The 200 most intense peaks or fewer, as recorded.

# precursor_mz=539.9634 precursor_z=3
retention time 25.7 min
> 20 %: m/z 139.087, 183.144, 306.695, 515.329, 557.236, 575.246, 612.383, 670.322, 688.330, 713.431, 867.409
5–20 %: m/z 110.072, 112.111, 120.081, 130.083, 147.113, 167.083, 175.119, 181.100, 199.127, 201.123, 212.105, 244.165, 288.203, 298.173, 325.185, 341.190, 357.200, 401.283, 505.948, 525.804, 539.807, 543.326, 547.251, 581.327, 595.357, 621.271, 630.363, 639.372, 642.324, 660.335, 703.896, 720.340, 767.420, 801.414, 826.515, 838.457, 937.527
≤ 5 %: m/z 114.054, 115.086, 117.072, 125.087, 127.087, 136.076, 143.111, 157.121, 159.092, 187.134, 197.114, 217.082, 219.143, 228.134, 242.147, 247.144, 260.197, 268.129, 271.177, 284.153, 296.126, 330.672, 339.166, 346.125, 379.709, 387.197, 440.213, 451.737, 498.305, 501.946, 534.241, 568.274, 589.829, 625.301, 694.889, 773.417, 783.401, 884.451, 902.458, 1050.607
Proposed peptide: (cam)-GPEVQLVAHSPWLK 0.70 or other 0.30
Neutral mass: 1616.868 Da
What each peak is: 110.072 [immonium H], 147.113 [y1], 159.092 [immonium W], 212.105 [b2], 260.197 [y2], 440.213 [b4], 501.946 [y13+++], 525.804 [y9++], 543.326 [y4], 568.274 [b5], 581.327 [y10-NH3++], 589.829 [y10++], 630.363 [y5], 639.372 [y11++], 694.889 [y12-H2O++], 703.896 [y12++], 767.420 [y6], 838.457 [y7], 937.527 [y8], 1050.607 [y9]

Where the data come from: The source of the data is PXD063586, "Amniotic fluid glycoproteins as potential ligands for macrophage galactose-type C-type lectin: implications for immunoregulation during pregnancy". Sampled organism(s): Homo sapiens. Experimental condition: material: amniotic fluid. Cleaved with trypsin. Instrument | Orbitrap Exploris 480.